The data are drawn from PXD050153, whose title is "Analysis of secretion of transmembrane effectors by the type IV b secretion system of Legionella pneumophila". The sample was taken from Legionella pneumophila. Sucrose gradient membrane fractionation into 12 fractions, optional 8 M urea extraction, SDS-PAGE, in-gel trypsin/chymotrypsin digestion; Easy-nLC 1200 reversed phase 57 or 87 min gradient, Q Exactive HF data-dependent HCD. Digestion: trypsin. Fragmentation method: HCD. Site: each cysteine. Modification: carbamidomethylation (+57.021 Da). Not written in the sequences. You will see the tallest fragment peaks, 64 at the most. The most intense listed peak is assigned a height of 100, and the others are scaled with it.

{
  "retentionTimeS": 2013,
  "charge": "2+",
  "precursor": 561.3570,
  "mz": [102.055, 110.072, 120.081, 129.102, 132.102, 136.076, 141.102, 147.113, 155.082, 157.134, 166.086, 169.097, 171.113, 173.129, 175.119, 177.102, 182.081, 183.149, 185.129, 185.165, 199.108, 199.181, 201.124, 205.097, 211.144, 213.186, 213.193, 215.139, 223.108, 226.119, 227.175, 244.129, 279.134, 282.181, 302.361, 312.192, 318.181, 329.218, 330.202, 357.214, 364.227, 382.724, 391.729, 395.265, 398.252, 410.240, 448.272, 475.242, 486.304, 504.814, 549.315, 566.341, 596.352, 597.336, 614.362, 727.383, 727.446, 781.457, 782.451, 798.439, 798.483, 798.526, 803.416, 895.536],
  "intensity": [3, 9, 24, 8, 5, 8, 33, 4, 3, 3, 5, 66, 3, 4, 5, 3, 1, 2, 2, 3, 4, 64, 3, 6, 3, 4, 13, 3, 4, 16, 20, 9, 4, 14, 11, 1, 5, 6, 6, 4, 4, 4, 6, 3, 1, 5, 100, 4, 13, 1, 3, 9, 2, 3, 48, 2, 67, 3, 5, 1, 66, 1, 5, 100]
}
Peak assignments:
132.10 y1 +L
330.20 y3 +PT
486.30 y4 +R
614.36 y5 +Q
727.45 y6 +I
364.23 y6(2+)
798.48 y7 +A
895.54 y8 +P
448.27 y8(2+)
504.81 y9(2+) +L
227.18 b2 +IL
395.27 b4 +PA
215.14 y2-18
312.19 y3-18
596.35 y5-18
597.34 y5-17
781.46 y7-17
199.18 a2
141.10 internal PA-28
157.13 internal AI-28
169.10 internal PA
171.11 internal PT-28
183.15 internal LP-28
185.13 internal AI
199.11 internal PT
211.14 internal LP
282.18 internal LPA
398.25 internal IQR
410.24 internal PAIQ
566.34 internal PAIQR
Proposed sequence: ILPAIQRPTL (near certain, 99%)
Mods: none
Error: +2.3 ppm
Backbone bonds with an ion: 8 of 9
Species: Legionella pneumophila
Order not fixed by the main ion series: P8-T9